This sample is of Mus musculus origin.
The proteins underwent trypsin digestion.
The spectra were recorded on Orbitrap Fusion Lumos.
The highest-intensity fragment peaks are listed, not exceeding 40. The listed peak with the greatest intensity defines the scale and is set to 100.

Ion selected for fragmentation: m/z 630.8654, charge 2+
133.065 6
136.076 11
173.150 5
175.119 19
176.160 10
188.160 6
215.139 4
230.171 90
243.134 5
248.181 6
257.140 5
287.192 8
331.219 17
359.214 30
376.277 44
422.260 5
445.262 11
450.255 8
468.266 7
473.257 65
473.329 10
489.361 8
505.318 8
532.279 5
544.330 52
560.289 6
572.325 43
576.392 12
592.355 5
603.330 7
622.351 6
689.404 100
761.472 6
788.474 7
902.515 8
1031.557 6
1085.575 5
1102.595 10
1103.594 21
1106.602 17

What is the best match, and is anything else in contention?
[TMT6plex]-ENVPSEK[TMT6plex]
Certainty: confident, 99%

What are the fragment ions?
230.171 [intact tag] | 331.219 [a_1] | 359.214 [b_1] | 376.277 [y_1] | 445.262 [a_2] | 473.257 [b_2] | 505.318 [y_2] | 544.330 [a_3] | 572.325 [b_3] | 592.355 [y_3] | 622.351 [precursor-NH3²⁺] | 689.404 [y_4] | 788.474 [y_5] | 902.515 [y_6]

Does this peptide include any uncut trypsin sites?
Missed cleavages: none.